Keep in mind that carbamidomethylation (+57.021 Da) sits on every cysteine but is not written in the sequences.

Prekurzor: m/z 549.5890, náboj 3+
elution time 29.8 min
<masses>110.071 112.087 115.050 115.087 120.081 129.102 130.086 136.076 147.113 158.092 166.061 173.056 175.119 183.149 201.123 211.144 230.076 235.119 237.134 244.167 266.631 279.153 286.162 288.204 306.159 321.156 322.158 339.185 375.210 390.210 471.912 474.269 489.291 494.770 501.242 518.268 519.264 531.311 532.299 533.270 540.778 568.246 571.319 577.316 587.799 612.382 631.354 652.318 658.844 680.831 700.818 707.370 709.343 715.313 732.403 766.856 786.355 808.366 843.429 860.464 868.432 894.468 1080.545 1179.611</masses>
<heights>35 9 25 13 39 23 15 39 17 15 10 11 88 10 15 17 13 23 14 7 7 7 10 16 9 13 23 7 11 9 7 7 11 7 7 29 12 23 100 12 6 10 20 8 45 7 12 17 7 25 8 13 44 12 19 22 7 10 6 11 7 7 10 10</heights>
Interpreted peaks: [(175.12, "y1 +R"), (288.20, "y2 +L"), (474.27, "y4 +GE"), (571.32, "y5 +P"), (286.16, "y5(2+)"), (494.77, "y8(2+) +RFN"), (587.80, "y10(2+) +GE"), (652.32, "y11(2+) +E"), (680.83, "y12(2+) +G"), (709.34, "y13(2+) +G"), (766.86, "y14(2+) +D"), (115.05, "b2 +GG"), (230.08, "b3 +D"), (158.09, "y1-17"), (786.36, "y15-18(2+)"), (112.09, "Imm-R-17"), (120.08, "Imm-F")]
Sequences that fit:
1. GGDGGEGERFNPGELR | confident, 99%
Mods: none
Mass error: +0.4 ppm
Intensity explained: 37%
Cleavages seen: 10 of 15
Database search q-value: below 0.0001
Protein match: Transcription elongation regulator 1 (Tcerg1, Q8CGF7)
Location: 5-20
Observed mass: 1645.745 Da
Order taken from the database: G7-E8, R9-N11, G13-E14
Probable co-eluting peptide: KYEM[Oxidation]FAQTLQQSR, 3+, precursor 549.27. Ions: y3 390.21, y4 518.27, b4 568.25, y5 631.35, b5 715.31, y6 732.40

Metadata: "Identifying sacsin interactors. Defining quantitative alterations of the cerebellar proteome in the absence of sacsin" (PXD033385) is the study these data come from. The study covers Homo sapiens and Mus musculus. The sample: strain: C57BL/6; material: cerebellum; genotype: wild type; extract: whole tissue lysate (8 M urea); method: Orbitrap Exploris 480. The protein sample was treated with trypsin for digestion. Note that fragmentation was by HCD.